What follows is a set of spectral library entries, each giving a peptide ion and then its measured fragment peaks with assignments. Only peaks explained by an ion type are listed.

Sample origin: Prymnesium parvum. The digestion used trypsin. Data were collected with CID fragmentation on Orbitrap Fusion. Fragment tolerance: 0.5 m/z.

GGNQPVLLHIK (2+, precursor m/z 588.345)
<mz>340.16</mz><i>15</i> = b4-17
<mz>357.13</mz><i>15</i> = b4
<mz>397.20</mz><i>16</i> = y3
<mz>454.16</mz><i>9</i> = b5
<mz>510.24</mz><i>21</i> = y4
<mz>579.26</mz><i>66</i> = p-18^2
<mz>623.42</mz><i>10</i> = y5
<mz>779.31</mz><i>11</i> = b8
<mz>819.57</mz><i>100</i> = y7
Estimated confidence: 99%

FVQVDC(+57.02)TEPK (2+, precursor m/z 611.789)
<mz>219.17</mz><i>11</i> = a2
<mz>244.10</mz><i>10</i> = y2
<mz>247.15</mz><i>17</i> = b2
<mz>375.18</mz><i>36</i> = b3 or y6^2
<mz>446.36</mz><i>7</i> = a4
<mz>474.23</mz><i>9</i> = y4 or b4
<mz>488.74</mz><i>20</i> = y8^2
<mz>602.73</mz><i>100</i> = p-18^2
<mz>634.29</mz><i>9</i> = y5
<mz>749.37</mz><i>34</i> = y6
<mz>848.46</mz><i>36</i> = y7
<mz>976.50</mz><i>29</i> = y8
<mz>979.44</mz><i>12</i> = b8
Estimated confidence: 99%

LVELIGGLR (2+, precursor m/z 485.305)
<mz>175.14</mz><i>4</i> = y1
<mz>185.20</mz><i>32</i> = a2
<mz>213.20</mz><i>46</i> = b2
<mz>288.22</mz><i>7</i> = y2
<mz>342.20</mz><i>15</i> = b3
<mz>345.20</mz><i>26</i> = y3
<mz>379.34</mz><i>7</i> = y7^2
<mz>402.24</mz><i>77</i> = y4
<mz>427.32</mz><i>3</i> = a4
<mz>455.26</mz><i>31</i> = b4
<mz>476.14</mz><i>17</i> = p-18^2
<mz>515.31</mz><i>43</i> = y5
<mz>516.14</mz><i>2</i> = y5 iso1
<mz>540.36</mz><i>6</i> = a5
<mz>568.41</mz><i>49</i> = b5
<mz>625.42</mz><i>14</i> = b6
<mz>628.45</mz><i>25</i> = y6
<mz>757.51</mz><i>100</i> = y7
<mz>758.36</mz><i>2</i> = y7 iso1
<mz>795.59</mz><i>5</i> = b8
Estimated confidence: 99%